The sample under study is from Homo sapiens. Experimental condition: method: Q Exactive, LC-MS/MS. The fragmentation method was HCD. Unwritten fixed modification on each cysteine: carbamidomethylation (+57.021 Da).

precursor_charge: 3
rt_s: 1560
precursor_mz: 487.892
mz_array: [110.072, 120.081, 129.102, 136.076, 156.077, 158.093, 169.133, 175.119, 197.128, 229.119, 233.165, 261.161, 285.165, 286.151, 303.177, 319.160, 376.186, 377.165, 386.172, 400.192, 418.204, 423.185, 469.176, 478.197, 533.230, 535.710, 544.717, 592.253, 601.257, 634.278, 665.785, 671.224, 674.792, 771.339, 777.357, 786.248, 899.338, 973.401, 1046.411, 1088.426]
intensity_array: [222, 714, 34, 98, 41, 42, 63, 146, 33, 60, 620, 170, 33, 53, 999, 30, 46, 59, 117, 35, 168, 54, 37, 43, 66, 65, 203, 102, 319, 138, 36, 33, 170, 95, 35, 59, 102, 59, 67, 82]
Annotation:
110.072,imm H
120.081,imm F
158.093,y1-NH3
175.119,y1
229.119,int. ID
233.165,a2
261.161,b2
285.165,y2-H2O
286.151,y2-NH3
303.177,y2
376.186,int. FID
377.165,y6-H2O^2
386.172,y6^2
400.192,y3-H2O
418.204,y3
478.197,y8-H2O^2
533.230,y4
535.710,y9-H2O^2
544.717,y9^2
592.253,y10-H2O^2
601.257,y10^2
634.278,y5
665.785,y11-H2O^2
674.792,y11^2
771.339,y6
973.401,y8
1088.426,y9
Candidate peptides:
1. IFIDSDHTDN[Deamidated]QR | 0.99
Modifications: deamidation on N10
Elemental formula: C61H92N18O24
Observed mass: 1460.654 Da
Residues the ladder does not order: S5-D6